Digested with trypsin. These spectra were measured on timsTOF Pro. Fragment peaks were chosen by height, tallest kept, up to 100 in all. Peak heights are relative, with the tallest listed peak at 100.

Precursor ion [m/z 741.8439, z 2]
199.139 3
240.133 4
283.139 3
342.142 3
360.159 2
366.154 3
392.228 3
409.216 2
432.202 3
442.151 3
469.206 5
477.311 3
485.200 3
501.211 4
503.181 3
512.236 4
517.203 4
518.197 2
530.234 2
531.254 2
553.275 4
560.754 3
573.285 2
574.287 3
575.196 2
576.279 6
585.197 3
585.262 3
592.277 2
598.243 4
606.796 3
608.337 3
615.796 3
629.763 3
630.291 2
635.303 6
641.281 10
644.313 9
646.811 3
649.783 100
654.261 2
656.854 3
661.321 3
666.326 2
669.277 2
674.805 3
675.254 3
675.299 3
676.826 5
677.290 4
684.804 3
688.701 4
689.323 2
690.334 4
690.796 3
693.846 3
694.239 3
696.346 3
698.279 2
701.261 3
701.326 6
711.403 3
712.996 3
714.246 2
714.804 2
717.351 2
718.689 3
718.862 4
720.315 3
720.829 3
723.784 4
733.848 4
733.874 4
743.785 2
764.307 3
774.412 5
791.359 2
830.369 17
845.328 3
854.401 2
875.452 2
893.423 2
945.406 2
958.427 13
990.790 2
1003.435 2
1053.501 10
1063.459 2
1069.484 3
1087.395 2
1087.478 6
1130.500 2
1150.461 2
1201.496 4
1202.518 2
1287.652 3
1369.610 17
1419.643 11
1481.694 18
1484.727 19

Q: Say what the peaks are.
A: int(APN) = 283.139; y3 = 409.216; int(PNEQ) = 469.206; int(PNEQE) = 598.243; b6-H2O = 635.303; y10-NH3^2 = 641.281; y10^2 = 649.783; y5 = 701.326; y6 = 830.369; y7 = 958.427; y8 = 1087.478; y9 = 1201.496; y11 = 1369.610

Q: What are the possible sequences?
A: IAPNEQEEYFSR (0.99)

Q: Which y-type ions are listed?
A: y3, y5, y6, y7, y8, y9, y10 and y11.